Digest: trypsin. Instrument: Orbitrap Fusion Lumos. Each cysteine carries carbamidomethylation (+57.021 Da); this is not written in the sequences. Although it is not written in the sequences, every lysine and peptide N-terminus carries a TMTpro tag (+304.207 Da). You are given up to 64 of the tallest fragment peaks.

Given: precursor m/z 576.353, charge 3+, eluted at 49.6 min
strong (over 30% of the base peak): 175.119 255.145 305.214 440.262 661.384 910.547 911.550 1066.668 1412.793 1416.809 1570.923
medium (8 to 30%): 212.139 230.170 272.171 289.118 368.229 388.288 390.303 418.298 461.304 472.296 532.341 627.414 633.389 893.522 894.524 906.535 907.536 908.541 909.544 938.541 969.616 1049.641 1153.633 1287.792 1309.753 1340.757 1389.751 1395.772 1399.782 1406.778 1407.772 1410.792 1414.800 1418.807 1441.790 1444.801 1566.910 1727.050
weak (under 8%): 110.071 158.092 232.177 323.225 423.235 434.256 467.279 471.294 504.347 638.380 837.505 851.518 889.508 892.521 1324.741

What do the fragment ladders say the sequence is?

At charge 3+, a precursor m/z of 576.353 gives a neutral mass of 1726.037 Da.

y-ion series, C-terminus onward, starting at 19.018 (water plus a proton):
y1 175.119: +156.101 = R
y2 272.171: +97.052 = P
y4 440.262: +168.091 = a gap that may be A + P (this step gives no order)
y6 969.616: +529.354 = a gap that may be K(+304.21) + P (this step gives no order)
y7 1066.668: +97.052 = P
y9 1309.753: +243.085 = a gap that may be D + Q, or E + N, or G + W (this step gives no order)
From the final y ion to the full peptide (MH+): 417.29 = L/I with the terminal +304.21

With a proton (1.007) as the starting point, the b ladder from the N-terminus reads:
b1 418.298: +417.291 = L/I with the terminal +304.21
b2 532.341: +114.043 = N
b3 661.384: +129.043 = E
b(n) 1287.792: +626.408 = a gap, left open

So far the sequence reads LNEP<529.354><168.091>PR, with masses in place of the unread parts. L = Leu or Ile.

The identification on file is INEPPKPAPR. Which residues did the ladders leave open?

529.354 Da is PK[+304.2071], whose residues add up to 529.355.
168.091 Da is PA, whose residues add up to 168.090.
Its calculated mass is 1726.039 Da, and the precursor gives 1726.037.

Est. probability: 99%
Matched peaks:
y1-NH3	158.09
y1	175.12
y2-NH3	255.15
y2	272.17
tag ion	305.21
a1	390.30
b1	418.30
y4-NH3	423.24
y4	440.26
a2	504.35
b2	532.34
PPK internal	627.41
a3	633.39
b3	661.38
y6	969.62
y7-NH3	1049.64
y7	1066.67
b6	1287.79
y9	1309.75
prec	1727.05